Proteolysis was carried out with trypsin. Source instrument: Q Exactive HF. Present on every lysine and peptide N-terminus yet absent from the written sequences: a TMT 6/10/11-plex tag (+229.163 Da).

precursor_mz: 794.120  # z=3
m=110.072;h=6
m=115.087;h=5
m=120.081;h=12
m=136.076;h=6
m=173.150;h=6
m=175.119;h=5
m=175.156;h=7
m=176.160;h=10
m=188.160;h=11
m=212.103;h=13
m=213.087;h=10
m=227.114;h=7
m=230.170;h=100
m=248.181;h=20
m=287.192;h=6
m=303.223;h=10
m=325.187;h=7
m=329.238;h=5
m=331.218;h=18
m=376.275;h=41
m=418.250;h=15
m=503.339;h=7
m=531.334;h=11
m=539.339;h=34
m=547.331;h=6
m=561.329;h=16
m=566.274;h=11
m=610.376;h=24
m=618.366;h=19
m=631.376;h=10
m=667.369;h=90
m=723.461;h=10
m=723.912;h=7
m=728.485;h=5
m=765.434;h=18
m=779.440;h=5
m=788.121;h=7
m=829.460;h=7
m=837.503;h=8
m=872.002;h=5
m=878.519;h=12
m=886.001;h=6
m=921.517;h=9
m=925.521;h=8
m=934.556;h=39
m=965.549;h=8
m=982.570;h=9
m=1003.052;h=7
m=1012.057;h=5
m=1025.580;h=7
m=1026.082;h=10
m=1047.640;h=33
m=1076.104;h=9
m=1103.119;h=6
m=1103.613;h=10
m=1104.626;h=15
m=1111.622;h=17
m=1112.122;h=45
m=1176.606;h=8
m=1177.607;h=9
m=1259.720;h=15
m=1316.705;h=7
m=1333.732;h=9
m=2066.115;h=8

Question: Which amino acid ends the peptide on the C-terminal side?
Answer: K, lysine.

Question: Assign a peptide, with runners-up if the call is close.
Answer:
1. TSISFLSRPDLPNLAYK (prob. 0.99)

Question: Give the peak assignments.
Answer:
- imm F, 120.081
- imm Y, 136.076
- int. PN, 212.103
- int. PD, 213.087
- intact tag, 230.170
- a1, 303.223
- int. LPN, 325.187
- b1, 331.218
- y1, 376.275
- b2, 418.250
- a3, 503.339
- b3, 531.334
- y2, 539.339
- b8^2, 561.329
- y3, 610.376
- b4, 618.366
- b10^2, 667.369
- y4, 723.461
- b11^2, 723.912
- b5, 765.434
- precursor-18^3, 788.121
- b13^2, 829.460
- y5, 837.503
- b6, 878.519
- b14^2, 886.001
- b15^2, 921.517
- y14^2, 925.521
- y6, 934.556
- b7, 965.549
- b16^2, 1003.052
- y16^2, 1025.580
- y16^2 isotope, 1026.082
- y7, 1047.640
- b8-17, 1104.626
- y9, 1259.720
- b10-17, 1316.705
- b10, 1333.732

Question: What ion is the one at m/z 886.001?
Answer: The annotation at m/z 886.001 is b14^2, which stands for the first 14 residues (TSISFLSRPDLPNL), charge 2+.

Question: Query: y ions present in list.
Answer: y1, y2, y3, y4, y5, y6, y7, y9, y14 and y16.